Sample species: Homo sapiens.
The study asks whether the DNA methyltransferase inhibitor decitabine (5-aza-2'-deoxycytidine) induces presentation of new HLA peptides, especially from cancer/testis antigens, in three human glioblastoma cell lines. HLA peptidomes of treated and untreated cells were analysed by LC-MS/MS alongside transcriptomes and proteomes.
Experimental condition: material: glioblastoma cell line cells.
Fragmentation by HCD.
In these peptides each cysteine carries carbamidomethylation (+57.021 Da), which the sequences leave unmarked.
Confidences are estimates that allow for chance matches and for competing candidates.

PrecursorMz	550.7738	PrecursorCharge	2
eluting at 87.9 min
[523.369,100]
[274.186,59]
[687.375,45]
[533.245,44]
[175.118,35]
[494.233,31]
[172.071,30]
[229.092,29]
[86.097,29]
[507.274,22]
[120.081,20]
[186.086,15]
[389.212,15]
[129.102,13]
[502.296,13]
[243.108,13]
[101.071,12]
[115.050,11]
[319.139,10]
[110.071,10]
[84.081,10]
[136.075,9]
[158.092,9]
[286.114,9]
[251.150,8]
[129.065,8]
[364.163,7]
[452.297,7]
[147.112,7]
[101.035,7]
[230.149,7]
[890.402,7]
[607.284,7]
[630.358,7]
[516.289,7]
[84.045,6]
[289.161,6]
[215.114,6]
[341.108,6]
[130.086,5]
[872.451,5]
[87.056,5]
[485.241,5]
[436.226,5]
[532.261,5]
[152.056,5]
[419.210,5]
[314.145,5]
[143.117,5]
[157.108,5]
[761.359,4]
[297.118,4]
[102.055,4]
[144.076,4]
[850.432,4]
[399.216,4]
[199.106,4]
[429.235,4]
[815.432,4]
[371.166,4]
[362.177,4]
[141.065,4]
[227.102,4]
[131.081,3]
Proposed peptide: [Carbamyl]-GAGGQGQLDVR
Estimated confidence: 99%
Elemental formula: C43H73N17O17 | Monoisotopic mass: 1099.5370 Da | Precursor error: -3.6 ppm | Explained intensity: 45% | Cleavages seen: 10 of 10 | Neutral mass: 1099.533 Da | Order not fixed by the main ion series: none
Fragment matches: 175.118 y1 +R | 274.186 y2 +V | 389.212 y3 +D | 502.296 y4 +L | 630.358 y5 +Q | 687.375 y6 +G | 815.432 y7 +Q | 872.451 y8 +G | 101.035 b1 +[Carbamyl]-G | 172.071 b2 +A | 229.092 b3 +G | 286.114 b4 +G | 157.108 y1-18 | 158.092 y1-17 | 399.216 y7-18(2+) | 144.076 a2 | 186.086 int. AGG | 243.108 int. GGQ | 314.145 int. QGQ | 371.166 int. GQGQ | 84.045 imm. Q-17 | 86.097 imm. L/I | 101.071 imm. Q